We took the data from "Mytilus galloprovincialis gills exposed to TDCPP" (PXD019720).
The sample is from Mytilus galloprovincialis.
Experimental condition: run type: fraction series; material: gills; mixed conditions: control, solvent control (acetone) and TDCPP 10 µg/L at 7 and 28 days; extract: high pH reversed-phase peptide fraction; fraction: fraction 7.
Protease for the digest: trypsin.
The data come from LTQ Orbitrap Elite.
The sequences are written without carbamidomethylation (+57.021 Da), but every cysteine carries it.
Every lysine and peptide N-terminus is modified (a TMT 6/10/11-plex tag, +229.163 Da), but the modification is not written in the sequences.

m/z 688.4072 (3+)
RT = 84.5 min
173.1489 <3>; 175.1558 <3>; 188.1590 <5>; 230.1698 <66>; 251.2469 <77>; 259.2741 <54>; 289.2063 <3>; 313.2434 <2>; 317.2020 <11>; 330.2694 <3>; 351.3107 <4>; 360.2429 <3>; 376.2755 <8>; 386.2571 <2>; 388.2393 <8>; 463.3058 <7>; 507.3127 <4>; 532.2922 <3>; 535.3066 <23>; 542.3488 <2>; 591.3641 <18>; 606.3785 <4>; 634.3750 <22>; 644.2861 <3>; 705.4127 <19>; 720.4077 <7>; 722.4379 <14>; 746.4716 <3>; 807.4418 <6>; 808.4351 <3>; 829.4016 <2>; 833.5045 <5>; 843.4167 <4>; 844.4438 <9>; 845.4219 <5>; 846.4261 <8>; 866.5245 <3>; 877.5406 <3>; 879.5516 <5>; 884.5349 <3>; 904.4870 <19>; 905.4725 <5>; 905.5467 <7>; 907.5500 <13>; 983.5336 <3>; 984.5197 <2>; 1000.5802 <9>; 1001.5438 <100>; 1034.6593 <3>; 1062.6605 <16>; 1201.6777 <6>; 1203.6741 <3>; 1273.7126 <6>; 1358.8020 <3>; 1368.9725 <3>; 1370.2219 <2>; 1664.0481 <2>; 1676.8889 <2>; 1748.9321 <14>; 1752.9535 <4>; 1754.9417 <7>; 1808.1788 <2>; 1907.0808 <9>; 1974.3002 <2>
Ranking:
1) SAFVAKPPSEQSK (0.99)
Elemental formula: C85[13C]12H158N19[15N]3O26 | Calculated mass: 2062.2031 Da | Error: -1.6 ppm | Backbone bonds with an ion: 12 of 12 | Species: Mytilus galloprovincialis | Neutral mass: 2062.200 Da | Order not shown by the fragments: none
Fragment assignments: 376.28 y1 | 463.31 y2 | 591.36 y3 | 720.41 y4 | 807.44 y5 | 904.49 y6 | 1001.54 y7 | 1358.80 y8 | 317.20 b1 | 388.24 b2 | 535.31 b3 | 634.38 b4 | 705.41 b5 | 1062.66 b6 | 983.53 y7-H2O | 984.52 y7-NH3 | 289.21 a1 | 360.24 a2 | 507.31 a3 | 606.38 a4 | 230.17 tag ion